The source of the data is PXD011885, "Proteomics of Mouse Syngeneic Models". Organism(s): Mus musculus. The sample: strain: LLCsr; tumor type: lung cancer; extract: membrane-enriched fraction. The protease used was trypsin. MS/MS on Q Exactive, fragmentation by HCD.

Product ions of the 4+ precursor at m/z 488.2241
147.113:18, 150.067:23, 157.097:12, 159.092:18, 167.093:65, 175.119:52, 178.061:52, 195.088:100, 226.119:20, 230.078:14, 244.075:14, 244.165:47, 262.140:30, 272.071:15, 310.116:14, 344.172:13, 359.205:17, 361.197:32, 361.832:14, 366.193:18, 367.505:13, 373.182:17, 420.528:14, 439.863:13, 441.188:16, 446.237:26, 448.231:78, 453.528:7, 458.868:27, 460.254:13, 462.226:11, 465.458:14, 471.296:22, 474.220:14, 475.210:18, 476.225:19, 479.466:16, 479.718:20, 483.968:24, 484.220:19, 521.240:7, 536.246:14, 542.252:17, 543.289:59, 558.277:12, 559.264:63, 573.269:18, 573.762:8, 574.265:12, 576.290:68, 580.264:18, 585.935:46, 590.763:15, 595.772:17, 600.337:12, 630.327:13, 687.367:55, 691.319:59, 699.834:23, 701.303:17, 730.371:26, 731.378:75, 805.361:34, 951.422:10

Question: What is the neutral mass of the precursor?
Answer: Computed: 1948.867 Da. Method: (m/z − 1.00728) × 4.

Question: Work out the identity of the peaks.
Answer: Imm-W (159.09), a2 (167.09), y1 (175.12), b2 (195.09), int DN (230.08), b3 (310.12), y2-NH3 (344.17), y2 (361.20), b11+++ (420.53), y3 (448.23), b12+++ (458.87), b8++ (476.23), prec-NH3++++ (483.97), prec-NH3++++ M+1 (484.22), y4-H2O (558.28), y4-NH3 (559.26), b10++ (573.27), y4 (576.29), y14+++ (585.94), y5 (691.32), y11++ (699.83), y6 (805.36)

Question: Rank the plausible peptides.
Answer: GHDNQSRRGHNDQSWR (0.90)

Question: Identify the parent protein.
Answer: Predicted gene 10439 (Gm10439, A2AJU2), residues 309 to 324; the same sequence is also encoded elsewhere (other genes: 1).

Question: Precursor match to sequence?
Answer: theoretical_mz=488.2260; error=-3.9 ppm.